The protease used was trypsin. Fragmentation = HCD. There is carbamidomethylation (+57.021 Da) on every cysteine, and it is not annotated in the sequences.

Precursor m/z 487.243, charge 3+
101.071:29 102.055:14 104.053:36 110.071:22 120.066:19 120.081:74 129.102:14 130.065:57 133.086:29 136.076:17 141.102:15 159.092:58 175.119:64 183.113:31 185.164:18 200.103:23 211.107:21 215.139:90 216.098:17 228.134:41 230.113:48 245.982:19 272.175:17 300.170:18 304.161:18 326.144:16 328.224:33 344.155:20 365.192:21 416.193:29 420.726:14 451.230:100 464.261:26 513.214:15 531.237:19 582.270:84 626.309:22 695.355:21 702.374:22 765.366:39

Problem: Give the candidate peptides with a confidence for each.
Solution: LGHGVWDLMFER
Posterior probability: 99%
Could also be: n/a

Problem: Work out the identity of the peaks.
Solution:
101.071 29 unassigned
102.055 14 immonium E
104.053 36 immonium M
110.071 22 immonium H
120.066 19 unassigned
120.081 74 immonium F
129.102 14 unassigned
130.065 57 unassigned
133.086 29 unassigned
136.076 17 unassigned
141.102 15 unassigned
159.092 58 immonium W
175.119 64 y1
183.113 31 unassigned
185.164 18 unassigned
200.103 23 unassigned
211.107 21 unassigned
215.139 90 unassigned
216.098 17 unassigned
228.134 41 unassigned
230.113 48 unassigned
245.982 19 unassigned
272.175 17 unassigned
300.170 18 unassigned
304.161 18 y2
326.144 16 unassigned
328.224 33 unassigned
344.155 20 unassigned
365.192 21 b4
416.193 29 unassigned
420.726 14 unassigned
451.230 100 y3
464.261 26 b5
513.214 15 unassigned
531.237 19 unassigned
582.270 84 y4
626.309 22 unassigned
695.355 21 y5
702.374 22 unassigned
765.366 39 b7

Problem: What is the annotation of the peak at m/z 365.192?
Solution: The peak at m/z 365.192 comes from b4, that is, the first 4 residues (LGHG), charge 1+.

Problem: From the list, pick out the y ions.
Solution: y1, y2, y3, y4 and y5.

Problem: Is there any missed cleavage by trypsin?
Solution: None present.

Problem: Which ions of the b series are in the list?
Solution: b4, b5 and b7.